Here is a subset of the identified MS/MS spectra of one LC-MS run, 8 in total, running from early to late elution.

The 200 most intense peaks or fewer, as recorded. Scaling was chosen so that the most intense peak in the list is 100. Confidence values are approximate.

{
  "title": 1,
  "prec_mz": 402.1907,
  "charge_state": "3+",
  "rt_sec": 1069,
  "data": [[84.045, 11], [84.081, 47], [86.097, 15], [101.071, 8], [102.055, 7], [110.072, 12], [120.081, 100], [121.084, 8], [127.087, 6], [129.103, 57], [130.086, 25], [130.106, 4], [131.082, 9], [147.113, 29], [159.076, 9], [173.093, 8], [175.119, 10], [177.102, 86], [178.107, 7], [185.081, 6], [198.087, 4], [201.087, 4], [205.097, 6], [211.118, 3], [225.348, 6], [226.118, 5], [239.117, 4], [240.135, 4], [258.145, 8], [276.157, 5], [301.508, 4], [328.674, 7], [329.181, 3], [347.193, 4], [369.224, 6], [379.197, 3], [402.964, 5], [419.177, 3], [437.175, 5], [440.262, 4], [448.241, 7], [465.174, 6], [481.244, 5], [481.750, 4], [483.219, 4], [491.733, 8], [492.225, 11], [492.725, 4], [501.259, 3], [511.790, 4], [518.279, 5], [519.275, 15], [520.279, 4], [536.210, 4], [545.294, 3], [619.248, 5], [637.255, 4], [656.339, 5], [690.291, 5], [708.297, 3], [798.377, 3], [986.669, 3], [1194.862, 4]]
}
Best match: GFQDTHATAEK 0.99
Modifications: none | Precursor error: -1.4 ppm | Cleavages seen: 8 of 10 | Taxon: Streptomyces peucetius
Labelled peaks:
E-H2O immonium 84.045
K-NH3 immonium 84.081
Q immonium 101.071
E immonium 102.055
H immonium 110.072
F immonium 120.081
F immonium M+1 121.084
y(1)-H2O 129.103
y(1)-NH3 130.086
y(1)-H2O M+1 130.106
y(1) 147.113
int. AT 173.093
a(2) 177.102
a(2) M+1 178.107
int. AE 201.087
b(2) 205.097
int. TH-CO 211.118
int. TH 239.117
y(2)-H2O 258.145
y(2) 276.157
y(6)^2+ 328.674
y(3)-H2O 329.181
y(3) 347.193
y(7)^2+ 379.197
y(4) 448.241
y(9)-H2O^2+ 491.733
y(9)-NH3^2+ 492.225
y(9)-NH3^2+ M+1 492.725
y(5)-H2O 501.259
y(5) 519.275
y(5) M+1 520.279
y(6) 656.339

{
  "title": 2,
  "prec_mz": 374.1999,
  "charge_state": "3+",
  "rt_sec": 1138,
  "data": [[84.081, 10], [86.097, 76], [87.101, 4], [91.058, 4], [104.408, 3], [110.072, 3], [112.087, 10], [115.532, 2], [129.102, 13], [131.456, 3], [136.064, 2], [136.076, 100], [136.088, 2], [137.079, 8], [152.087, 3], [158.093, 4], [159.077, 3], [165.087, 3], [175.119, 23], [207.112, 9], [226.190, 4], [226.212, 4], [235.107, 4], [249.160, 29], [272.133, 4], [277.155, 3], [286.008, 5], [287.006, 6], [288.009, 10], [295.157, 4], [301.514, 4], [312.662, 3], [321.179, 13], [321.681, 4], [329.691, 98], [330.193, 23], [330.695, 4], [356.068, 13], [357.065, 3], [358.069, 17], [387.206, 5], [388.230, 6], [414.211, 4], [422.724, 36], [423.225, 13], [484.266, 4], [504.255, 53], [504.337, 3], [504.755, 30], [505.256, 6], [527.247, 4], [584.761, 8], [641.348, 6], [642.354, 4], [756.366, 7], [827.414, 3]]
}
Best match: LYADNRVNR 0.99
Modifications: none | Precursor error: -0.6 ppm | Cleavages seen: 6 of 8 | Taxon: Streptomyces peucetius
Labelled peaks:
L/I immonium 86.097
L/I immonium M+1 87.101
R-NH3 immonium 112.087
Y immonium 136.076
Y immonium M+1 137.079
y(1)-NH3 158.093
y(1) 175.119
int. YA-CO 207.112
int. YA 235.107
a(2) 249.160
y(2)-NH3 272.133
b(2) 277.155
y(5)-NH3^2+ 321.179
y(5)-NH3^2+ M+1 321.681
y(5)^2+ 329.691
y(5)^2+ M+1 330.193
y(5)^2+ M+2 330.695
y(6)^2+ 387.206
y(3) 388.230
y(7)-NH3^2+ 414.211
y(7)^2+ 422.724
y(7)^2+ M+1 423.225
int. NRVN 484.266
y(8)^2+ 504.255
y(8)^2+ M+1 504.755
y(8)^2+ M+2 505.256
y(5)-NH3 641.348
y(5)-NH3 M+1 642.354
y(7)-NH3 827.414

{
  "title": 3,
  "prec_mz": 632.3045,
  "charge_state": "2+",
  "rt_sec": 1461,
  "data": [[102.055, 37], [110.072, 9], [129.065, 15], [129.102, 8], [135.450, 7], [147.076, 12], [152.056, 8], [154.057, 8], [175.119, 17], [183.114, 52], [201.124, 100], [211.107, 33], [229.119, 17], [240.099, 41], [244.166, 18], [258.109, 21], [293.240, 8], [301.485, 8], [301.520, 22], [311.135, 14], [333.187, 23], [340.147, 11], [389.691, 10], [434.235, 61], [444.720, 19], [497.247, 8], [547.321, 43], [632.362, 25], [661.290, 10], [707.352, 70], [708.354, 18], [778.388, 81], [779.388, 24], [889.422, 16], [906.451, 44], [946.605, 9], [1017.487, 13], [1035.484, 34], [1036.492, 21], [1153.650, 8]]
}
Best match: EVEQAC[+57.0215]LTGTR 0.99
Modifications: carbamidomethylation on C6 | Precursor error: +1.5 ppm | Cleavages seen: 8 of 10
Labelled peaks:
a(1) 102.055
y(1) 175.119
a(2) 201.124
b(2)-H2O 211.107
b(2) 229.119
int. EQ-H2O 240.099
int. EQ 258.109
y(3) 333.187
b(3)-H2O 340.147
y(7)^2+ 389.691
y(4) 434.235
y(8)-H2O^2+ 444.720
y(5) 547.321
y(6) 707.352
y(6) M+1 708.354
y(7) 778.388
y(7) M+1 779.388
y(8)-NH3 889.422
y(8) 906.451
y(9)-H2O 1017.487
y(9) 1035.484
y(9) M+1 1036.492

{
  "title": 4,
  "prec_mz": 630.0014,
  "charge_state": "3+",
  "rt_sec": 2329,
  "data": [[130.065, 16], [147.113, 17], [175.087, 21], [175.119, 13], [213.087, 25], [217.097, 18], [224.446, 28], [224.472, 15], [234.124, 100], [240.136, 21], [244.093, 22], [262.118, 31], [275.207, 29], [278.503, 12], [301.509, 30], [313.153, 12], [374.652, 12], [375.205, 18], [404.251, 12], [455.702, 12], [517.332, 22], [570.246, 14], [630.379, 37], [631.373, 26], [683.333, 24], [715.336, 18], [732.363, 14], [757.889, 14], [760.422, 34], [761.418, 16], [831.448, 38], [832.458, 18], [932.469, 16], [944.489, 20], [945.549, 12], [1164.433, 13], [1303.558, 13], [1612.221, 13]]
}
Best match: NFLKDNPDLANEIEKK 0.99
Modifications: none | Precursor error: +4.5 ppm | Cleavages seen: 9 of 15 | Taxon: Streptomyces peucetius
Labelled peaks:
y(1) 147.113
int. PD 213.087
a(2) 234.124
int. NE 244.093
b(2) 262.118
y(2) 275.207
b(3) 375.205
y(3) 404.251
y(4) 517.332
b(6)-NH3 715.336
b(6) 732.363
y(6) 760.422
y(7) 831.448
y(7) M+1 832.458
parent^2+ 944.489

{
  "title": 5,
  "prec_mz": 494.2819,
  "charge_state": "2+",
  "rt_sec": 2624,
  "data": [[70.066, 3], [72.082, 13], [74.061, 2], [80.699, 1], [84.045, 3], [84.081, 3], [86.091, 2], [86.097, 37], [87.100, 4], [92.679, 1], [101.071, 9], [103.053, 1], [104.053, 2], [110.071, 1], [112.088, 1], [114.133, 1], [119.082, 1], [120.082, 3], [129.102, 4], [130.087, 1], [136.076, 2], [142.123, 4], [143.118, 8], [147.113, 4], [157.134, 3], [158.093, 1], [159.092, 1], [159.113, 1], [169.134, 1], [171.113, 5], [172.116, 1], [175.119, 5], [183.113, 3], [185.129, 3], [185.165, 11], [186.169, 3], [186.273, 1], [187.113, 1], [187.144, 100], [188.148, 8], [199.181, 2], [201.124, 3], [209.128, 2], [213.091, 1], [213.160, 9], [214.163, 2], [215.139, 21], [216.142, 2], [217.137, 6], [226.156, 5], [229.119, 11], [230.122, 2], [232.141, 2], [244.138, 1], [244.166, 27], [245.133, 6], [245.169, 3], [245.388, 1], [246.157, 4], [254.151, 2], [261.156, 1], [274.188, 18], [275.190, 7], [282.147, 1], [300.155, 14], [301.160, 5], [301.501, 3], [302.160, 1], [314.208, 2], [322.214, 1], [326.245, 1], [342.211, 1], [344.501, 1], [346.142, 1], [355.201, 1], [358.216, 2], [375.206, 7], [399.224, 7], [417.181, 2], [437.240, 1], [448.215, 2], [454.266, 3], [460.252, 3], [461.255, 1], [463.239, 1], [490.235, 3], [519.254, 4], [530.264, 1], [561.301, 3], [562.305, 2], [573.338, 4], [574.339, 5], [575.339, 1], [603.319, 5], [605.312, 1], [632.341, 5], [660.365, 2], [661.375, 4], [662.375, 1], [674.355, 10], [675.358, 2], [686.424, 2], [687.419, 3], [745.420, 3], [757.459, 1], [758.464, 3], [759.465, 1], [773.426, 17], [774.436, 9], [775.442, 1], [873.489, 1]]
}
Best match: TIVALDMPK 0.99
Modifications: none | Precursor error: +2.2 ppm | Cleavages seen: 7 of 8 | Taxon: Streptomyces peucetius
Labelled peaks:
P immonium 70.066
V immonium 72.082
a(1) 74.061
K-NH3 immonium 84.081
L/I immonium 86.097
L/I immonium M+1 87.100
M immonium 104.053
y(1)-H2O 129.102
y(1)-NH3 130.087
int. VA-CO 143.118
y(1) 147.113
int. AL-CO 157.134
int. VA 171.113
int. VA M+1 172.116
int. AL 185.129
int. IV-CO 185.165
int. IV-CO M+1 186.169
a(2) 187.144
a(2) M+1 188.148
int. IV 213.160
int. IV M+1 214.163
b(2) 215.139
b(2) M+1 216.142
y(2)-H2O 226.156
y(2) 244.166
y(2) M+1 245.169
b(3) 314.208
y(3) 375.206
int. VALD 399.224
y(4) 490.235
y(5) 603.319
y(6) 674.355
y(6) M+1 675.358
y(7) 773.426
y(7) M+1 774.436
y(7) M+2 775.442
Likely interfering peptide: LDALIADVR/2 at m/z 493.29, with y(1) 175.119, b(2) 229.119, y(2) 274.188, b(3) 300.155, y(4) 460.252, y(5) 573.338, y(6) 686.424, y(7) 757.459

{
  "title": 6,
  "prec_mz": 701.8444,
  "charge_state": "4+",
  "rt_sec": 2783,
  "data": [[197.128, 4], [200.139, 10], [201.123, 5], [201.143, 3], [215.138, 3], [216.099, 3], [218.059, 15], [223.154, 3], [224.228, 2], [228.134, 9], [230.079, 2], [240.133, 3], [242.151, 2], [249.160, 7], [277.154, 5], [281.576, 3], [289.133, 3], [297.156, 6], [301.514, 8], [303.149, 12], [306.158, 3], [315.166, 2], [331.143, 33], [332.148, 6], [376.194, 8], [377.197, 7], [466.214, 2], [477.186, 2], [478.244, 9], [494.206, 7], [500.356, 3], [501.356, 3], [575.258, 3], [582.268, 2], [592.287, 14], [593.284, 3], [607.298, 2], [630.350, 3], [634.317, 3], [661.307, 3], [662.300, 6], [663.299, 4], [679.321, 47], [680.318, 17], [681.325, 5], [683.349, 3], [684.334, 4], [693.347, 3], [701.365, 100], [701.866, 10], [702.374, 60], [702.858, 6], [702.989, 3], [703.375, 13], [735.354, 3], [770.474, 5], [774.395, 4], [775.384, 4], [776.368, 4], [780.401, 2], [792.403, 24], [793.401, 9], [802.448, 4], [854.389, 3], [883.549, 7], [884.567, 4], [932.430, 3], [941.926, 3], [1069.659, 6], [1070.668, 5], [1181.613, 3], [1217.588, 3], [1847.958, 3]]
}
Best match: C[+57.0215]GIYLQGGTEHTHGITSSLLSNTAMR 0.90
Modifications: carbamidomethylation on C1 | Precursor error: +3.7 ppm | Cleavages seen: 9 of 25
Labelled peaks:
int. IT-H2O 197.128
int. SL 201.123
int. IT 215.138
int. NT 216.099
b(2) 218.059
int. LQ 242.151
int. IY-CO 249.160
int. IY 277.154
y(2)-NH3 289.133
int. LSN-H2O 297.156
a(3) 303.149
y(2) 306.158
int. LSN 315.166
b(3) 331.143
b(3) M+1 332.148
a(4) 466.214
y(4) 478.244
b(4) 494.206
y(5)-NH3 575.258
y(5) 592.287
y(6)-H2O 661.307
y(6) 679.321
y(6) M+1 680.318
y(6) M+2 681.325
b(6) 735.354
y(7)-H2O 774.395
b(22)^3+ 776.368
y(7) 792.403
y(7) M+1 793.401
b(9)-H2O 932.430
b(18)-NH3^2+ 941.926

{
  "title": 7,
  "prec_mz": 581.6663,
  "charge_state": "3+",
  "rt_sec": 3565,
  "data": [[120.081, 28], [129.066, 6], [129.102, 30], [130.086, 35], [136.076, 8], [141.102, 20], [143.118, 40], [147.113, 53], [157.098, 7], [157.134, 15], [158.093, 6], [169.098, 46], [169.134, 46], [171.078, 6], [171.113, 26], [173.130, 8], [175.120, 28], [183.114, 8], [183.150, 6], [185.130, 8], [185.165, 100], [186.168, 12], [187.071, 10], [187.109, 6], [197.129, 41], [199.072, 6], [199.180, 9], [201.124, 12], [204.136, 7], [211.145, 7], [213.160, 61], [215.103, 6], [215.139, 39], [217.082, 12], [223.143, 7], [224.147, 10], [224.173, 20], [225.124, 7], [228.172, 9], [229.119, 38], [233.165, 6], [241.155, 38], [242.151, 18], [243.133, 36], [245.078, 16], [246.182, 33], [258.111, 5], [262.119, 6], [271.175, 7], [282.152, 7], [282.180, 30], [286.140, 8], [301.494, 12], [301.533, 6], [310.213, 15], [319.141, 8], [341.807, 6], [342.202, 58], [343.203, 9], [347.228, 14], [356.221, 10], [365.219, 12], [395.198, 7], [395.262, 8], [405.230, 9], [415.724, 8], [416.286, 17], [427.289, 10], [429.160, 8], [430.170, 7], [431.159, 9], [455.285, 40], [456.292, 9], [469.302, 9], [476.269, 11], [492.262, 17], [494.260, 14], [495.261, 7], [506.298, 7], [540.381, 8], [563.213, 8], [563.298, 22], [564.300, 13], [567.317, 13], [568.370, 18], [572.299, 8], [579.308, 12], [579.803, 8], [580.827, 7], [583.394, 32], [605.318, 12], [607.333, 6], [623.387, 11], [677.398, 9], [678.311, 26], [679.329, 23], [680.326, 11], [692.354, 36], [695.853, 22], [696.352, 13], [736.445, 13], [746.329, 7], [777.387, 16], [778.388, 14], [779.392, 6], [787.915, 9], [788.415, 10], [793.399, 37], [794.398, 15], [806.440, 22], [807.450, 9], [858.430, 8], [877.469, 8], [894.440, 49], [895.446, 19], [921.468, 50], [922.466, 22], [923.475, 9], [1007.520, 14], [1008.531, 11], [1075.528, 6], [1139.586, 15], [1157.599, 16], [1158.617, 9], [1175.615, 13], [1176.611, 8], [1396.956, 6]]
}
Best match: LVELIPALTTSEETVK 0.99
Modifications: none | Precursor error: +3.3 ppm | Cleavages seen: 13 of 15
Labelled peaks:
y(1)-H2O 129.102
y(1)-NH3 130.086
y(1) 147.113
a(2) 185.165
a(2) M+1 186.168
b(2) 213.160
y(2)-H2O 228.172
y(2) 246.182
int. IPA 282.180
b(3) 342.202
b(3) M+1 343.203
y(3) 347.228
int. ELI 356.221
a(4) 427.289
b(4) 455.285
b(4) M+1 456.292
y(4) 476.269
b(5) 568.370
y(11)-H2O^2+ 579.308
y(5) 605.318
y(6) 692.354
y(7) 793.399
y(7) M+1 794.398
y(15)-H2O^2+ 806.440
y(8) 894.440
y(8) M+1 895.446
y(9) 1007.520
y(9) M+1 1008.531
y(11)-H2O 1157.599
y(11) 1175.615
y(11) M+1 1176.611

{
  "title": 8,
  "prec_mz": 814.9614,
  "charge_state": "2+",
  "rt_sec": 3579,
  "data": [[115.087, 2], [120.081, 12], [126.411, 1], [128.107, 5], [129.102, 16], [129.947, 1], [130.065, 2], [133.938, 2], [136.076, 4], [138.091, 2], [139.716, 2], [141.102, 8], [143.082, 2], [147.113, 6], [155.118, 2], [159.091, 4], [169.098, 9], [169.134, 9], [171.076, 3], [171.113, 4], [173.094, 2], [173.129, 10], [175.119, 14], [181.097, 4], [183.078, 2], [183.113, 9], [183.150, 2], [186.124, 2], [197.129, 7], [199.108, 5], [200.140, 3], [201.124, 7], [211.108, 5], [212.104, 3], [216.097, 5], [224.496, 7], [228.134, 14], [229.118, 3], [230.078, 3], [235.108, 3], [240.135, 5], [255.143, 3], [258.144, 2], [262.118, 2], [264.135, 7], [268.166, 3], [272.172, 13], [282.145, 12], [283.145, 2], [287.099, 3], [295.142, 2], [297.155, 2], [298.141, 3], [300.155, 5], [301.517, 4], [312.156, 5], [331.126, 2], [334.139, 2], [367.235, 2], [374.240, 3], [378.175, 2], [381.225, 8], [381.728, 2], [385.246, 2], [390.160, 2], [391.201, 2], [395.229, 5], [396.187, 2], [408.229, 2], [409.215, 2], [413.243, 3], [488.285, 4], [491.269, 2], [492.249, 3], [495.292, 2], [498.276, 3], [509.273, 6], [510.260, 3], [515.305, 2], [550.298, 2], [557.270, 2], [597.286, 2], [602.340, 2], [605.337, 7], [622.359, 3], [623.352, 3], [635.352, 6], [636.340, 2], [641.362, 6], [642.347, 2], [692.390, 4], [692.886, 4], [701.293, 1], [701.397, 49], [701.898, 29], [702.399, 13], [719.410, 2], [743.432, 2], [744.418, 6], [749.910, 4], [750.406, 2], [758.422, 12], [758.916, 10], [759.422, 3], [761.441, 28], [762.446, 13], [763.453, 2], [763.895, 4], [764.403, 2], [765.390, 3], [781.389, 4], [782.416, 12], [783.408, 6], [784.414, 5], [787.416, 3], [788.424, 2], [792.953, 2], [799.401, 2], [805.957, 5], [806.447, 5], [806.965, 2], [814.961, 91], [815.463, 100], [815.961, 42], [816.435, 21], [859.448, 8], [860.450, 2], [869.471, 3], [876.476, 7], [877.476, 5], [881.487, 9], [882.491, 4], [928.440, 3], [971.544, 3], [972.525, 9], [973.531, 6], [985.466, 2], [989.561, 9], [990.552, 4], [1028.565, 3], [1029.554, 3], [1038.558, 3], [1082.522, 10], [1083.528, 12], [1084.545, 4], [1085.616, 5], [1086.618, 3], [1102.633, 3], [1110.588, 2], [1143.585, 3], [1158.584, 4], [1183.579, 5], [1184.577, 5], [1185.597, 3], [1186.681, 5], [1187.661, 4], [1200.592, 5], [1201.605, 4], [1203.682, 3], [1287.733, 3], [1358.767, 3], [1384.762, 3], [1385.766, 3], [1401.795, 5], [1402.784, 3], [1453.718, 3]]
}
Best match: INPTTIIDFVSRPR 0.99
Modifications: none | Precursor error: +2.2 ppm | Cleavages seen: 10 of 13
Labelled peaks:
F immonium 120.081
int. PT-CO 171.113
y(1) 175.119
int. PT-H2O 181.097
int. PT 199.108
a(2) 200.140
int. ID-CO 201.124
b(2)-NH3 211.108
int. NP 212.104
b(2) 228.134
int. ID 229.118
y(2)-NH3 255.143
y(2) 272.172
int. PTT-H2O 282.145
int. PTT 300.155
b(4)-H2O 408.229
b(4)-NH3 409.215
y(4)-NH3 498.276
b(5)-H2O 509.273
b(5)-NH3 510.260
y(4) 515.305
y(10)^2+ 602.340
b(6)-H2O 622.359
b(6)-NH3 623.352
y(12)-H2O^2+ 692.390
y(12)-NH3^2+ 692.886
y(12)^2+ 701.397
y(12)^2+ M+1 701.898
y(12)^2+ M+2 702.399
y(6)-H2O 743.432
y(6)-NH3 744.418
y(13)-NH3^2+ 749.910
y(13)-NH3^2+ M+1 750.406
y(13)^2+ 758.422
y(6) 761.441
y(6) M+1 762.446
y(6) M+2 763.453
parent-H2O^2+ 805.957
parent-NH3^2+ 806.447
parent^2+ 814.961
parent^2+ M+1 815.463
parent^2+ M+2 815.961
y(7)-NH3 859.448
y(7)-NH3 M+1 860.450
y(7) 876.476
y(7) M+1 877.476
y(8)-H2O 971.544
y(8)-NH3 972.525
y(8)-NH3 M+1 973.531
y(8) 989.561
y(9)-NH3 1085.616
y(9)-NH3 M+1 1086.618
y(9) 1102.633
y(10)-NH3 1186.681
y(10) 1203.682
y(12)-NH3 1384.762
y(12)-NH3 M+1 1385.766
y(12) 1401.795

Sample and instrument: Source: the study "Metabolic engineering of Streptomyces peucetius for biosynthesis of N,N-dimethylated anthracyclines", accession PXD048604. Organism of origin: Streptomyces peucetius subsp. caesius. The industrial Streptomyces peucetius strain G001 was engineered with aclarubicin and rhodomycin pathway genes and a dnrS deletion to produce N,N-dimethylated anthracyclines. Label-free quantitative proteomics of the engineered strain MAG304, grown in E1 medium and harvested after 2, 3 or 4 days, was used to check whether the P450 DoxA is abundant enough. Protease used: trypsin. Recorded with HCD fragmentation (instrument: Q Exactive HF).